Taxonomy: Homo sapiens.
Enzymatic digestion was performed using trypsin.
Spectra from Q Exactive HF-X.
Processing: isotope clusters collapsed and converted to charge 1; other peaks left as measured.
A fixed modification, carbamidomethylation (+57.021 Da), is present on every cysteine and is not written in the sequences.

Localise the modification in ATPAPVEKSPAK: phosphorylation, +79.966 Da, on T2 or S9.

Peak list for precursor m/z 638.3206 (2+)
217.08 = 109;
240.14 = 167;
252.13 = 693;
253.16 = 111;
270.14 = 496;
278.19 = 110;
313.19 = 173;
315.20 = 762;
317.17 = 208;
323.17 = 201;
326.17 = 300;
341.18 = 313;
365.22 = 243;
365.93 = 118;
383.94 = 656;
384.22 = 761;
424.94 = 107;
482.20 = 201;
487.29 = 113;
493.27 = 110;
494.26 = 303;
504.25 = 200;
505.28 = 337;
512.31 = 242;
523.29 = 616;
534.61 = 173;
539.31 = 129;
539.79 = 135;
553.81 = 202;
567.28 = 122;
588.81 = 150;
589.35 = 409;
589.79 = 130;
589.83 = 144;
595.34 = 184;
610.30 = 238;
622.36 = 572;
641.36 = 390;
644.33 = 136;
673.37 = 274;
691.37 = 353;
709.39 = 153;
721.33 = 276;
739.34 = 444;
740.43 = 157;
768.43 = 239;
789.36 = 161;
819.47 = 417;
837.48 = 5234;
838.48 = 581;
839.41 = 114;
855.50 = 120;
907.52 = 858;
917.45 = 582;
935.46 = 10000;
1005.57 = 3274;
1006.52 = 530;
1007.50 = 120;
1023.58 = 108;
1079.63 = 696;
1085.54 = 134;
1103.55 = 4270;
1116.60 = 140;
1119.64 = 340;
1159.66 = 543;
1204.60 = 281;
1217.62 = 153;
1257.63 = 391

The modification is assigned to S9: ATPAPVEKS(+79.97)PAK. b3 at 270.14, y8 at 935.46 and y10 at 1103.55 can be matched with the modification on S9, but not with it on T2.

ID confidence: high, 99%
Peaks accounted for: 252.13 b3-H2O, 270.14 b3, 313.19 a4, 315.20 y3, 323.17 b4-H2O, 326.17 int. PVE, 341.18 b4, 365.22 int. PAPV, 384.22 y4-H3PO4, 482.20 y4, 494.26 int. PAPVE, 553.81 y11-H3PO4^2+, 610.30 y5, 622.36 int. PAPVEK, 641.36 y6-H3PO4, 721.33 y6-H2O, 739.34 y6, 740.43 y7-H3PO4, 837.48 y8-H3PO4, 917.45 y8-H2O, 935.46 y8, 1005.57 y10-H3PO4, 1085.54 y10-H2O, 1103.55 y10, 1204.60 y11